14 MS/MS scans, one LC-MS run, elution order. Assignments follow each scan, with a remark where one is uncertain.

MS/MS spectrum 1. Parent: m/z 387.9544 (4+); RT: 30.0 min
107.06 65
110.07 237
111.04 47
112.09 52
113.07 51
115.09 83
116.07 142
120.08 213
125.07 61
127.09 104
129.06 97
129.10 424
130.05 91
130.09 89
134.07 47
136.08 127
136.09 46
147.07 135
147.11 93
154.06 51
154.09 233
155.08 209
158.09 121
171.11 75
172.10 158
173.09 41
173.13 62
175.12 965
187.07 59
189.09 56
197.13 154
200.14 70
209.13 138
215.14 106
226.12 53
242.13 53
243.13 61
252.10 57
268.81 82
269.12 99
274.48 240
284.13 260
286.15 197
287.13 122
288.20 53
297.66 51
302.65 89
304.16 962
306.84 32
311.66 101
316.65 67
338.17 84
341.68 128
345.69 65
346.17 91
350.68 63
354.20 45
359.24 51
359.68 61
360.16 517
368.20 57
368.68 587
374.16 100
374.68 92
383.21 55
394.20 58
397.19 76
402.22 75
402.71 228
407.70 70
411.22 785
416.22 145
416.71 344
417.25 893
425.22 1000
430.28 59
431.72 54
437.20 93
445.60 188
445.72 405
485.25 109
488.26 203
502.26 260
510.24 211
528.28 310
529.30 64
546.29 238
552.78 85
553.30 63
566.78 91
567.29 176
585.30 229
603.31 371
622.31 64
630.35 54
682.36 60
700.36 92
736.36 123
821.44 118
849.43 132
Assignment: (+27.99)-GRKDHNIPGELER, probable
Fragment ions: 110.07 H immonium | 112.09 R-NH3 immonium | 127.09 internal-PG-CO | 155.08 internal-PG | 158.09 y_1-NH3+ | 175.12 y_1+ | 187.07 internal-GE | 209.13 y_3++ | 215.14 internal-EL-CO | 242.13 b_2+ | 243.13 internal-EL | 284.13 internal-PGE | 286.15 y_2-H2O+ | 302.65 b_5-H2O++ | 304.16 y_2+ | 311.66 b_5++ | 341.68 y_6-H2O++ | 350.68 y_6++ | 359.68 b_6-H2O++ | 360.16 b_6-NH3++ | 368.68 b_6++ | 416.22 b_7-H2O++ | 416.71 b_7-NH3++ | 417.25 y_3+ | 425.22 b_7++ | 485.25 b_4+ | 502.26 b_9++ | 528.28 y_4-H2O+ | 546.29 y_4+ | 566.78 b_10++ | 585.30 y_5-H2O+ | 603.31 y_5+ | 622.31 b_5+ | 682.36 y_6-H2O+ | 700.36 y_6+ | 736.36 b_6+ | 821.44 a_7+ | 849.43 b_7+

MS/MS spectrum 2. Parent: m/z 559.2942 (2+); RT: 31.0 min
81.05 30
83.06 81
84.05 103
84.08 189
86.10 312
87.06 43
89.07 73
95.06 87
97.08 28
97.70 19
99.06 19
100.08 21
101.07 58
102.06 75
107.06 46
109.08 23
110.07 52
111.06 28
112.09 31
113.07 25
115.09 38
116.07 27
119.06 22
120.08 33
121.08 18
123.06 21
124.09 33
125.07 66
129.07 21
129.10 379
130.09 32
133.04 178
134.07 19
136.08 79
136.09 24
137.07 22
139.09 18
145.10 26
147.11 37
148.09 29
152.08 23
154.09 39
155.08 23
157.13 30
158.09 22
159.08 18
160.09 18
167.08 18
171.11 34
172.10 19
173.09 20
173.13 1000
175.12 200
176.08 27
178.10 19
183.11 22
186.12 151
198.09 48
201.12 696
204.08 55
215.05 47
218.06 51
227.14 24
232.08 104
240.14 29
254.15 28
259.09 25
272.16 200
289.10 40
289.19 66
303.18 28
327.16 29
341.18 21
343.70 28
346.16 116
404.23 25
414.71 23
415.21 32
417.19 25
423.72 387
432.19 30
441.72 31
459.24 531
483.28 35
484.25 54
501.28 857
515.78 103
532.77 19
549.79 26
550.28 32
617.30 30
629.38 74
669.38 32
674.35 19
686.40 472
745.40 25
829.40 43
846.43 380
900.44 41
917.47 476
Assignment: SLAC(+57.02)GKPTQR, secure
Fragment ions: 84.05 Q-NH3 immonium | 84.08 K-NH3 immonium | 86.10 L/I immonium | 101.07 Q immonium | 112.09 R-NH3 immonium | 133.04 C(cam) immonium | 158.09 y_1-NH3+ | 173.13 a_2+ | 175.12 y_1+ | 183.11 b_2-H2O+ | 186.12 internal-GK | 201.12 b_2+ | 204.08 internal-AC(+57.02)-CO | 218.06 internal-C(+57.02)G | 232.08 internal-AC(+57.02) | 254.15 b_3-H2O+ | 272.16 b_3+ | 289.10 internal-AC(+57.02)G | 303.18 y_2+ | 343.70 y_6++ | 346.16 internal-C(+57.02)GK | 404.23 y_3+ | 414.71 y_7-H2O++ | 415.21 y_7-NH3++ | 417.19 internal-AC(+57.02)GK | 423.72 y_7++ | 432.19 b_4+ | 459.24 y_8++ | 484.25 y_4-NH3+ | 501.28 y_4+ | 515.78 y_9++ | 617.30 b_6+ | 629.38 y_5+ | 669.38 y_6-NH3+ | 686.40 y_6+ | 829.40 y_7-NH3+ | 846.43 y_7+ | 900.44 y_8-NH3+ | 917.47 y_8+

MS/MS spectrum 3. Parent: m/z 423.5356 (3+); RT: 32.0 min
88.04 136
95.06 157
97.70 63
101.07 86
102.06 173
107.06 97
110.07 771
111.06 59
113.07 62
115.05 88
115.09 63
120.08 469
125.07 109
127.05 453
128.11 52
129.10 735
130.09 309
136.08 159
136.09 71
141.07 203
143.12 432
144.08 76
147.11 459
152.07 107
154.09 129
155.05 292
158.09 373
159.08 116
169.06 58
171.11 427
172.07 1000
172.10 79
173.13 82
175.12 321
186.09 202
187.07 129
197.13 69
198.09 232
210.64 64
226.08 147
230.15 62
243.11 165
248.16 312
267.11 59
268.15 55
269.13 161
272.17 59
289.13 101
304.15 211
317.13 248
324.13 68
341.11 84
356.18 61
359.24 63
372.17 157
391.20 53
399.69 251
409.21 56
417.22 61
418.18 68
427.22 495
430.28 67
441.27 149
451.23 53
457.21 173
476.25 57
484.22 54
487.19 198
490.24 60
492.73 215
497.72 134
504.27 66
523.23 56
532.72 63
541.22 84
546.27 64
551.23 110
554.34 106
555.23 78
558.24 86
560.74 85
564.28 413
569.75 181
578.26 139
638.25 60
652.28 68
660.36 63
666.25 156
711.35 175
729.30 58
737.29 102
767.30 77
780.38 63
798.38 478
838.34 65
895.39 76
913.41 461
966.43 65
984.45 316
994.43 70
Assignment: unassigned

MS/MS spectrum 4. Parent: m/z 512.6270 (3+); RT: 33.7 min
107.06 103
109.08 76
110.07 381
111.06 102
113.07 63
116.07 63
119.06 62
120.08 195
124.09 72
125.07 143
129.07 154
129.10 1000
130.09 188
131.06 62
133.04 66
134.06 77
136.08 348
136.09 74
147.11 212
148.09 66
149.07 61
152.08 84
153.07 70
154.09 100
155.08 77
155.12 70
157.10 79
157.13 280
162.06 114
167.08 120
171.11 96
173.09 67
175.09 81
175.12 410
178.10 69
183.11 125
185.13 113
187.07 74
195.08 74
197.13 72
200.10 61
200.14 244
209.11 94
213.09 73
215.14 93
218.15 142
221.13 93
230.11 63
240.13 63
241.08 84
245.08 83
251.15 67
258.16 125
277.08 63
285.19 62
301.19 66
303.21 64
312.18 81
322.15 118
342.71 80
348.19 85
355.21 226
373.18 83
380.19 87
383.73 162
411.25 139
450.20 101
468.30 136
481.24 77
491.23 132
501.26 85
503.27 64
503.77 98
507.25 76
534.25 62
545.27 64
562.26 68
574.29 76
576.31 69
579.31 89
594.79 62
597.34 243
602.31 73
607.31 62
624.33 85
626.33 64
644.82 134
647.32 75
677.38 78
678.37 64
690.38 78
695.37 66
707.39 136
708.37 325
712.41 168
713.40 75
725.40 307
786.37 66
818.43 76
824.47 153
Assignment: K(+27.99)KLDAQVQELHAK, uncertain; else (+27.99)-KKLDAQVQELHAK, outside chance; else KK(+27.99)LDAQVQELHAK, outside chance
These differ only in where the modification sits.
Fragment ions for the first candidate: 110.07 H immonium | 129.10 a_1+ | 130.09 y_1-NH3+ | 147.11 y_1+ | 200.14 y_2-H2O+ | 218.15 y_2+ | 285.19 b_2+ | 348.19 b_6-NH3++ | 355.21 y_3+ | 380.19 internal-ELH | 468.30 y_4+ | 503.77 y_9-NH3++ | 597.34 y_5+ | 626.33 y_11++ | 707.39 y_6-H2O+ | 708.37 y_6-NH3+ | 712.41 b_6+ | 725.40 y_6+ | 824.47 y_7+

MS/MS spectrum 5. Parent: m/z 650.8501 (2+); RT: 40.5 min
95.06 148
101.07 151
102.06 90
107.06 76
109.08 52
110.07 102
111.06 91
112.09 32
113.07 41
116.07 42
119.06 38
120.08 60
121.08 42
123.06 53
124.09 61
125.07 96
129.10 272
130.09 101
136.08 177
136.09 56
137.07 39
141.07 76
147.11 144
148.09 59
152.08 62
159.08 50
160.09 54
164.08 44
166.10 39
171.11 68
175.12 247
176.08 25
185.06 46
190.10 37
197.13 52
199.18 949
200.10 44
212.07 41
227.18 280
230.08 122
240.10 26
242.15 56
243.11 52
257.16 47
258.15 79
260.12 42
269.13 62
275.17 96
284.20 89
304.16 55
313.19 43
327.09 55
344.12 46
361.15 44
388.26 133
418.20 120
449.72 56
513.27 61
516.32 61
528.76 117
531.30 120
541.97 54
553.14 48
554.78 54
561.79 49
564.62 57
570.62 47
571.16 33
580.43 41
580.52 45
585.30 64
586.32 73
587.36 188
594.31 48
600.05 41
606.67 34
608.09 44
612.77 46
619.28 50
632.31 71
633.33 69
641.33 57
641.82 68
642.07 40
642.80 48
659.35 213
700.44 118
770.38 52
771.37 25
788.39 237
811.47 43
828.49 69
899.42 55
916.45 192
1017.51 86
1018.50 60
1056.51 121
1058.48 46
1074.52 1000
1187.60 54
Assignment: IIGTQEQLNQ(+0.98)R, secure
Fragment ions: 101.07 Q immonium | 102.06 E immonium | 112.09 R-NH3 immonium | 141.07 internal-GT-H2O | 159.08 internal-GT | 171.11 internal-IG | 175.12 y_1+ | 199.18 a_2+ | 227.18 b_2+ | 242.15 internal-QL | 284.20 b_3+ | 304.16 y_2+ | 418.20 y_3+ | 449.72 y_7-H2O++ | 528.76 y_9-H2O++ | 531.30 y_4+ | 585.30 y_10-H2O++ | 594.31 y_10++ | 659.35 y_5+ | 770.38 y_6-H2O+ | 771.37 y_6-NH3+ | 788.39 y_6+ | 899.42 y_7-NH3+ | 916.45 y_7+ | 1017.51 y_8+ | 1056.51 y_9-H2O+ | 1074.52 y_9+ | 1187.60 y_10+

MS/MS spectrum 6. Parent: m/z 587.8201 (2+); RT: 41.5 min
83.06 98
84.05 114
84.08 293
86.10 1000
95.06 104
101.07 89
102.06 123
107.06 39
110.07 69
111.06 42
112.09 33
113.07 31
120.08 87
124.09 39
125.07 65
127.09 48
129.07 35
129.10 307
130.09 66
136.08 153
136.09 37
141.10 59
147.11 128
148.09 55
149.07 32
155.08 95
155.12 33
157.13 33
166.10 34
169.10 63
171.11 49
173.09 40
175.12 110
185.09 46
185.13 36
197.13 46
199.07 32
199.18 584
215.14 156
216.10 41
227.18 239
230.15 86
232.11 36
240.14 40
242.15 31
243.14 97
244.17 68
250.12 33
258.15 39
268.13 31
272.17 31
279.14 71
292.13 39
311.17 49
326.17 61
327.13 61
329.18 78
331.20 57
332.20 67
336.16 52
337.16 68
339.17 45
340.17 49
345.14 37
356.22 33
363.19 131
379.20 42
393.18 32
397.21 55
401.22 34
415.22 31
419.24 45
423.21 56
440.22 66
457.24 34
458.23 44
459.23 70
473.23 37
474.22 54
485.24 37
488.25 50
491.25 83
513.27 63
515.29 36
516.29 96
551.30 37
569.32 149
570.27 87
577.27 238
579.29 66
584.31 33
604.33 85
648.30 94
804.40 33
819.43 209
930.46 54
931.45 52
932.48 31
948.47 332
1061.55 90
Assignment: LLESQLQSQ(+0.98)K, secure
Fragment ions: 84.05 E-H2O immonium | 84.08 K-NH3 immonium | 86.10 L/I immonium | 101.07 Q immonium | 102.06 E immonium | 129.10 y_1-H2O+ | 130.09 y_1-NH3+ | 147.11 y_1+ | 199.18 a_2+ | 227.18 b_2+ | 258.15 y_2-H2O+ | 311.17 internal-SQL-H2O | 327.13 internal-ESQ-H2O | 329.18 internal-SQL | 345.14 internal-ESQ | 356.22 b_3+ | 363.19 y_3+ | 457.24 internal-SQLQ | 473.23 y_4-H2O+ | 474.22 y_4-NH3+ | 491.25 y_4+ | 604.33 y_5+ | 819.43 y_7+ | 930.46 y_8-H2O+ | 931.45 y_8-NH3+ | 948.47 y_8+ | 1061.55 y_9+

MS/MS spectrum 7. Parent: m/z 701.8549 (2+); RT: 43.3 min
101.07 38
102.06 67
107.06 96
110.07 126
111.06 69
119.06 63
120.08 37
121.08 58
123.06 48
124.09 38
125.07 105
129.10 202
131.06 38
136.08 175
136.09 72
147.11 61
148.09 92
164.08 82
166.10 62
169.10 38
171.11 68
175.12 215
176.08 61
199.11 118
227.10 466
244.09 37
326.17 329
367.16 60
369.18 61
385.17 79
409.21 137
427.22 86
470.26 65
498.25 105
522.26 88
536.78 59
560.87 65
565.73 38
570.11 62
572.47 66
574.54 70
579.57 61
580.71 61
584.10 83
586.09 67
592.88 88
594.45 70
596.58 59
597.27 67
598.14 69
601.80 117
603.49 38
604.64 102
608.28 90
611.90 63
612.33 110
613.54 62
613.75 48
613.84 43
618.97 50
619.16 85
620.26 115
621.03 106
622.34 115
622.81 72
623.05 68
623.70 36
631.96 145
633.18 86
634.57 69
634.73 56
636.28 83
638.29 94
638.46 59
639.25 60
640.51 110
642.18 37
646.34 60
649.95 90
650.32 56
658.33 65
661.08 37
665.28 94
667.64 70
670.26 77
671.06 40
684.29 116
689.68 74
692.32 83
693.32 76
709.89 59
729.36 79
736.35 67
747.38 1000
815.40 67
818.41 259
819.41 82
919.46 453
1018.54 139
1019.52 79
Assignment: SAPEVTAPGAP(+15.99)AYR, favoured; else SAPEVTAP(+15.99)GAPAYR, outside chance
These differ only in where the modification sits.
Fragment ions for the first candidate: 102.06 E immonium | 136.08 Y immonium | 175.12 y_1+ | 326.17 internal-PEV | 367.16 b_4-H2O+ | 385.17 b_4+ | 427.22 internal-PEVT | 522.26 y_4+ | 622.81 y_12++ | 650.32 y_6+ | 658.33 y_13++ | 747.38 y_7+ | 818.41 y_8+ | 919.46 y_9+ | 1018.54 y_10+

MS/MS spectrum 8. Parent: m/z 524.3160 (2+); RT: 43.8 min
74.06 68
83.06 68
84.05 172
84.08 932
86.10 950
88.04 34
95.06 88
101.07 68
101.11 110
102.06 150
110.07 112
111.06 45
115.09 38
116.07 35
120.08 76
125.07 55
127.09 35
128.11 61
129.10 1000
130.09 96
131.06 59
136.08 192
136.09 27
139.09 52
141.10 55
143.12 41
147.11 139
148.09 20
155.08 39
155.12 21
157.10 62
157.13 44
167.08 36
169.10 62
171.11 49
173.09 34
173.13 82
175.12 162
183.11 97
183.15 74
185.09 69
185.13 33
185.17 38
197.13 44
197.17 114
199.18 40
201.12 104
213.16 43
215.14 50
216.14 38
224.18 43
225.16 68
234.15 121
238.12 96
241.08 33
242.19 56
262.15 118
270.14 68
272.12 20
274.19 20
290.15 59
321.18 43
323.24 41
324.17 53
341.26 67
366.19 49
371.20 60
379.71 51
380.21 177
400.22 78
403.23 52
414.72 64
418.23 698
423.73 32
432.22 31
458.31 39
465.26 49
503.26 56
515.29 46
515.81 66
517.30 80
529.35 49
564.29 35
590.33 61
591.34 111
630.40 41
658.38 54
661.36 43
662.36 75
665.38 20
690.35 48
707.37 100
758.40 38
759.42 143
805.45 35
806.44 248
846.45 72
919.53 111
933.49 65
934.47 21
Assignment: KLVW(+3.99)VPSSK, probable
Fragment ions: 84.08 K-NH3 immonium | 86.10 L/I immonium | 101.11 a_1+ | 129.10 y_1-H2O+ | 130.09 y_1-NH3+ | 147.11 y_1+ | 216.14 y_2-H2O+ | 224.18 b_2-H2O+ | 225.16 b_2-NH3+ | 234.15 y_2+ | 242.19 b_2+ | 272.12 internal-PSS | 321.18 y_3+ | 323.24 b_3-H2O+ | 341.26 b_3+ | 400.22 y_4-H2O+ | 403.23 internal-LVW(+3.99) | 418.23 y_4+ | 517.30 y_5+ | 630.40 b_5+ | 690.35 y_6-NH3+ | 707.37 y_6+ | 806.44 y_7+ | 919.53 y_8+

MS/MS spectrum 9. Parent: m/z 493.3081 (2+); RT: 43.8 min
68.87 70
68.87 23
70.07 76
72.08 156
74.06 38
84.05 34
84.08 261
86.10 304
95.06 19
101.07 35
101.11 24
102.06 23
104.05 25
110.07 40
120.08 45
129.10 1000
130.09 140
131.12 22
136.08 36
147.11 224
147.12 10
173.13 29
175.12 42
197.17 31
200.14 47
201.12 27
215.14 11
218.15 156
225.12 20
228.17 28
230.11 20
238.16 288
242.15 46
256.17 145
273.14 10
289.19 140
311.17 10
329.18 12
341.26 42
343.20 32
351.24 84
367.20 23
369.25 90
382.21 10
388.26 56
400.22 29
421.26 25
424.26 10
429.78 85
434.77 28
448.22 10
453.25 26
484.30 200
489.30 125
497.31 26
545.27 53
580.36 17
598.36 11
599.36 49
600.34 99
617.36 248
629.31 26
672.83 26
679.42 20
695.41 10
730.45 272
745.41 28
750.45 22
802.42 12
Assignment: (+27.99)-VKIQTVAAK, probable
Fragment ions: 72.08 V immonium | 74.06 T immonium | 84.05 Q-NH3 immonium | 84.08 K-NH3 immonium | 86.10 L/I immonium | 101.07 Q immonium | 101.11 K immonium | 129.10 y_1-H2O+ | 130.09 y_1-NH3+ | 147.11 y_1+ | 200.14 y_2-H2O+ | 201.12 y_2-NH3+ | 218.15 y_2+ | 228.17 a_2+ | 230.11 internal-QT | 238.16 b_2-H2O+ | 242.15 internal-IQ | 256.17 b_2+ | 289.19 y_3+ | 311.17 internal-QTV-H2O | 329.18 internal-QTV | 341.26 a_3+ | 343.20 internal-IQT | 351.24 b_3-H2O+ | 369.25 b_3+ | 388.26 y_4+ | 400.22 internal-QTVA | 421.26 y_8-NH3++ | 429.78 y_8++ | 484.30 prec-H2O++ | 489.30 y_5+ | 497.31 b_4+ | 598.36 b_5+ | 599.36 y_6-H2O+ | 600.34 y_6-NH3+ | 617.36 y_6+ | 730.45 y_7+ | 750.45 b_7-H2O+

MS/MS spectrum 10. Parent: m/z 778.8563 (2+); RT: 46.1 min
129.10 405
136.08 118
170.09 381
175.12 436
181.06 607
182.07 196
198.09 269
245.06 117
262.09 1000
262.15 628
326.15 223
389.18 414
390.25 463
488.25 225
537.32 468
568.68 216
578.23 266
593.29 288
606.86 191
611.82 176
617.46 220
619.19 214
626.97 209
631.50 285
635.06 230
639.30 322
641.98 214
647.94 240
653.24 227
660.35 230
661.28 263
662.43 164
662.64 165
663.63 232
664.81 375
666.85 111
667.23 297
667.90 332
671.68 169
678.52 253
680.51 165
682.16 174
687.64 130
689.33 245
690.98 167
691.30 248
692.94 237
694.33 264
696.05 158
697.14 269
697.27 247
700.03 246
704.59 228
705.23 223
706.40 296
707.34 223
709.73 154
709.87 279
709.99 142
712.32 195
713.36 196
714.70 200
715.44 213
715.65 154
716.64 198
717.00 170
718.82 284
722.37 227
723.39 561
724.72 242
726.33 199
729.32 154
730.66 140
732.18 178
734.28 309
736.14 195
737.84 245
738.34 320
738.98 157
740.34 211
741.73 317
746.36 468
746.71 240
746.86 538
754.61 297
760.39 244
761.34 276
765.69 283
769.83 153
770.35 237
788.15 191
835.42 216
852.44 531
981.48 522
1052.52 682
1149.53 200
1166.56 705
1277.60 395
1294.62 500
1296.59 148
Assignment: NM(+15.99)QNAEEWFKSR selected as M+1, secure
Fragment ions: 175.12 y_1+ | 198.09 b_2-CH4SO+ | 245.06 b_2-NH3+ | 262.09 b_2+ | 262.15 y_2+ | 326.15 b_3-CH4SO+ | 390.25 y_3+ | 537.32 y_4+ | 639.30 y_10-NH3++ | 691.30 b_11++ | 723.39 y_5+ | 746.36 prec-CH4SO++ | 746.86 prec-CH4SO++ isotope | 835.42 y_6-NH3+ | 852.44 y_6+ | 981.48 y_7+ | 1052.52 y_8+ | 1149.53 y_9-NH3+ | 1166.56 y_9+ | 1277.60 y_10-NH3+ | 1294.62 y_10+

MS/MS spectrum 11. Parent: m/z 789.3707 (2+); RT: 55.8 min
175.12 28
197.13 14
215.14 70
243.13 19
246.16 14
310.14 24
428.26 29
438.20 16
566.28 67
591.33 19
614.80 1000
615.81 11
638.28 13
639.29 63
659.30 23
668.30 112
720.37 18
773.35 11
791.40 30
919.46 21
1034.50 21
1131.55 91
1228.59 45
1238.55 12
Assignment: ELPP(+15.99)DQAEYC(+57.02)IAR, outside chance
Fragment ions: 175.12 y_1+ | 215.14 a_2+ | 243.13 b_2+ | 246.16 y_2+ | 659.30 y_11-H2O++ | 668.30 y_11++ | 1238.55 y_10+

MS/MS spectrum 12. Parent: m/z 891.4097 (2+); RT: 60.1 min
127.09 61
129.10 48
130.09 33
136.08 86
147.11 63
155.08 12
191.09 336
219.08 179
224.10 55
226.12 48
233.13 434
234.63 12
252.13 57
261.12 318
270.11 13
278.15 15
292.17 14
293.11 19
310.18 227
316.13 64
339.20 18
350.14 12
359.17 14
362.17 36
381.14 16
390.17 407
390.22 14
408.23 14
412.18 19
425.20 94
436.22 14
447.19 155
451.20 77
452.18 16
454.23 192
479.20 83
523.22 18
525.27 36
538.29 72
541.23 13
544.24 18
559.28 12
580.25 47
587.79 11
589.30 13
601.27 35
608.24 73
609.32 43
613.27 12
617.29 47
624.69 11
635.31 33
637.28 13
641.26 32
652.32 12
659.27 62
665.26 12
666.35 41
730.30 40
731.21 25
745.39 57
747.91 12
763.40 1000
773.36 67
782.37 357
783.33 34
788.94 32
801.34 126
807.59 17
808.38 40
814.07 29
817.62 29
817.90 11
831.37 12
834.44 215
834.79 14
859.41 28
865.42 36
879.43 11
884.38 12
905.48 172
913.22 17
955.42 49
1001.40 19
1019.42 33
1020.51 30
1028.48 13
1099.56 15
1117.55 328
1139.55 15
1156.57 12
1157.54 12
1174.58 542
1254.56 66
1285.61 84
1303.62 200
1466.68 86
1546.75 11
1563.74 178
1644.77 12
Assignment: M(+15.99)APYQ(+0.98)GPDAAPGALDYK, secure
Fragment ions: 129.10 y_1-H2O+ | 130.09 y_1-NH3+ | 136.08 Y immonium | 147.11 y_1+ | 155.08 b_2-CH4SO+ | 191.09 a_2+ | 219.08 b_2+ | 226.12 internal-APG | 233.13 internal-PY-CO | 252.13 b_3-CH4SO+ | 261.12 internal-PY | 270.11 internal-GPD | 292.17 y_2-H2O+ | 293.11 internal-YQ(+0.98) | 310.18 y_2+ | 316.13 b_3+ | 339.20 internal-PGAL | 350.14 internal-YQ(+0.98)G | 390.17 internal-PYQ(+0.98) | 425.20 y_3+ | 447.19 internal-PYQ(+0.98)G | 451.20 a_4+ | 454.23 internal-PGALD | 479.20 b_4+ | 538.29 y_4+ | 544.24 b_5-CH4SO+ | 559.28 y_11++ | 580.25 a_5+ | 587.79 y_12++ | 601.27 b_6-CH4SO+ | 608.24 b_5+ | 609.32 y_5+ | 617.29 internal-PGALDY | 652.32 y_13++ | 659.27 internal-PYQ(+0.98)GPD | 665.26 b_6+ | 666.35 y_6+ | 745.39 y_7-H2O+ | 763.40 y_7+ | 773.36 y_15-H2O++ | 782.37 y_15++ | 817.90 y_16++ | 834.44 y_8+ | 859.41 prec-CH4SO++ | 884.38 b_9-CH4SO+ | 905.48 y_9+ | 955.42 b_10-CH4SO+ | 1001.40 b_10-H2O+ | 1019.42 b_10+ | 1020.51 y_10+ | 1117.55 y_11+ | 1156.57 y_12-H2O+ | 1157.54 y_12-NH3+ | 1174.58 y_12+ | 1285.61 y_13-H2O+ | 1303.62 y_13+ | 1466.68 y_14+ | 1563.74 y_15+

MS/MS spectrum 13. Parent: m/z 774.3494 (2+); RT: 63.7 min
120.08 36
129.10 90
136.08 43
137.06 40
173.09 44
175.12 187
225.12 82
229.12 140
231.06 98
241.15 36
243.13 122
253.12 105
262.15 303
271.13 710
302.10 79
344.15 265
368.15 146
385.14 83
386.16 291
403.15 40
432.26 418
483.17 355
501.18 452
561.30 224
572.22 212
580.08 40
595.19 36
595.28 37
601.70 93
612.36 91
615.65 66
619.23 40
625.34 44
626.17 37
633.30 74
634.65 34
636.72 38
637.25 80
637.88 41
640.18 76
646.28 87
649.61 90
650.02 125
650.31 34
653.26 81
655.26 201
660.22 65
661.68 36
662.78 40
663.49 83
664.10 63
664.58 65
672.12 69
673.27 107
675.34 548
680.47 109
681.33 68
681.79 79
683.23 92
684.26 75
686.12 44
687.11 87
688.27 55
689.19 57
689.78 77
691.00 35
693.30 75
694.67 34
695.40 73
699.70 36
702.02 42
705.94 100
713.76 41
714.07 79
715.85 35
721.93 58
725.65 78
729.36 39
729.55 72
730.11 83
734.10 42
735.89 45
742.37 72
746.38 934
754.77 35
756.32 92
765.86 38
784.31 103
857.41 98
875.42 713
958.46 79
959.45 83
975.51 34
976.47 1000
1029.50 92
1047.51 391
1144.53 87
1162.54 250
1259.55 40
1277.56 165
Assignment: (+27.99)-ELDDATEANEGLSR, probable
Fragment ions: 173.09 internal-AT | 175.12 y_1+ | 229.12 internal-LD | 231.06 internal-DD | 243.13 a_2+ | 253.12 b_2-H2O+ | 262.15 y_2+ | 271.13 b_2+ | 302.10 internal-DDA | 344.15 internal-LDD | 368.15 b_3-H2O+ | 386.16 b_3+ | 403.15 internal-DDAT | 432.26 y_4+ | 483.17 b_4-H2O+ | 501.18 b_4+ | 561.30 y_5+ | 572.22 b_5+ | 655.26 b_6-H2O+ | 673.27 b_6+ | 675.34 y_6+ | 729.36 y_7-NH3+ | 746.38 y_7+ | 784.31 b_7-H2O+ | 857.41 y_8-H2O+ | 875.42 y_8+ | 958.46 y_9-H2O+ | 959.45 y_9-NH3+ | 976.47 y_9+ | 1029.50 y_10-H2O+ | 1047.51 y_10+ | 1144.53 y_11-H2O+ | 1162.54 y_11+ | 1259.55 y_12-H2O+ | 1277.56 y_12+

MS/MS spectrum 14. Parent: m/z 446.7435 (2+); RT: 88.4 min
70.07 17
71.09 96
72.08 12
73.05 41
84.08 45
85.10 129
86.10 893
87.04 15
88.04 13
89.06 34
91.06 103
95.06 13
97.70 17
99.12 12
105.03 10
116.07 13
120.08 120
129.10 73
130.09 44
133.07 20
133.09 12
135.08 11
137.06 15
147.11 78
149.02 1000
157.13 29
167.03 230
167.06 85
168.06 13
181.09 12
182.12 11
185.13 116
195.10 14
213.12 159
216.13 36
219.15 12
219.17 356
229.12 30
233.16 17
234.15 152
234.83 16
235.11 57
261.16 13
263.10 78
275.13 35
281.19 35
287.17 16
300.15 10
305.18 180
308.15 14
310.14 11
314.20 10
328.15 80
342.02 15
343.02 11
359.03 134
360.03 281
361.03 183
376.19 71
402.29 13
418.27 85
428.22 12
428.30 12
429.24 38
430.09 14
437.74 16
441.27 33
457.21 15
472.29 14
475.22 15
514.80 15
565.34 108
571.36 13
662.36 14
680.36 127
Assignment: (+27.99)-ALDFIASK, favoured
Fragment ions: 84.08 K-NH3 immonium | 86.10 L/I immonium | 88.04 D immonium | 120.08 F immonium | 129.10 y_1-H2O+ | 130.09 y_1-NH3+ | 147.11 y_1+ | 185.13 a_2+ | 213.12 b_2+ | 216.13 y_2-H2O+ | 234.15 y_2+ | 287.17 y_3-H2O+ | 300.15 a_3+ | 305.18 y_3+ | 310.14 b_3-H2O+ | 328.15 b_3+ | 376.19 internal-LDF | 418.27 y_4+ | 437.74 prec-H2O++ | 457.21 b_4-H2O+ | 475.22 b_4+ | 565.34 y_5+ | 662.36 y_6-H2O+ | 680.36 y_6+

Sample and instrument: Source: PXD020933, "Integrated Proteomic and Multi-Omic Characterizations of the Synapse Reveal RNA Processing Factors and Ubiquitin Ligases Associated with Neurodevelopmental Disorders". Species in the dataset: Homo sapiens and Mus musculus. Sample details: material: cortex; genotype: wild type; treatment: immunoprecipitation with anti-CUL3; time: adult; extract: immunoprecipitate. Proteins were subjected to digestion with trypsin. MS2 spectra: HCD, acquired on Q Exactive.